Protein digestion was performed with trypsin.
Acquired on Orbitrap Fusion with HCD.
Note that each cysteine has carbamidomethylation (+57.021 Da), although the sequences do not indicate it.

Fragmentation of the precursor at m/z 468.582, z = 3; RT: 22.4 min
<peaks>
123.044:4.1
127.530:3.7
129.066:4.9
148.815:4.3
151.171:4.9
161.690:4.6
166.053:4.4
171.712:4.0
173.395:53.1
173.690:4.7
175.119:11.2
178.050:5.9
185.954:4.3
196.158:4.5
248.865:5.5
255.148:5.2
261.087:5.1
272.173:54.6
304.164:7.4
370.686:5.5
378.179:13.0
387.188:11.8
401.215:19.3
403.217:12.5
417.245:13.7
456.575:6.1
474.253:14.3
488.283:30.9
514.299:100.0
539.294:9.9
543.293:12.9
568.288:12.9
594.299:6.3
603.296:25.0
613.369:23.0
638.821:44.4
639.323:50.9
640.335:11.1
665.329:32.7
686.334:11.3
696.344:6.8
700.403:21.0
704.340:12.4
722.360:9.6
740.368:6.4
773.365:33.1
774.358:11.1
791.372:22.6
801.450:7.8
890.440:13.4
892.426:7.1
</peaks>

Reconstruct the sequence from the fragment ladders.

A precursor at m/z 468.582 with charge 3+ means a neutral mass of 1402.724 Da.

y series | from C-terminus | start H2O + H+ (19.018):
y1 175.119: +156.101 = R
y2 272.173: +97.054 = P
y3 401.215: +129.042 = E
y4 514.299: +113.084 = L/I
y5 613.369: +99.070 = V
y6 700.403: +87.034 = S
y7 801.450: +101.047 = T
From the last y ion to the whole peptide (MH+): 602.28 = an open gap

b ladder, read from the N-terminal end, beginning with a proton (1.007):
b 403.217: +402.210 = an open gap
b 474.253: +71.036 = A
b 603.296: +129.043 = E
b 704.340: +101.044 = T
b 791.372: +87.032 = S
b 890.440: +99.068 = V

What the steps support is <gap 402.210>AETSVLEPR; they leave the rest open. L = Leu or Ile.

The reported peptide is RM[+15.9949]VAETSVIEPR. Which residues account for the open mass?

402.210 = RM[+15.9949]V (calculated 402.205)
The peptide's calculated mass is 1402.724 Da.

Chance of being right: 99%
Peak annotations: 514.299 (y(4)); 272.173 (y(2)); 773.365 (b(7)-H2O); 603.296 (b(5)); 613.369 (y(5)); 791.372 (b(7)); 700.403 (y(6)); 401.215 (y(3)); 474.253 (b(4)); 890.440 (b(8)); 403.217 (b(3)); 704.340 (b(6)); 387.188 (b(7)-H2O²⁺); 686.334 (b(6)-H2O); 175.119 (y(1)); 774.358 (b(7)-NH3); 539.294 (b(5)-CH4SO); 801.450 (y(7)); 255.148 (y(2)-NH3)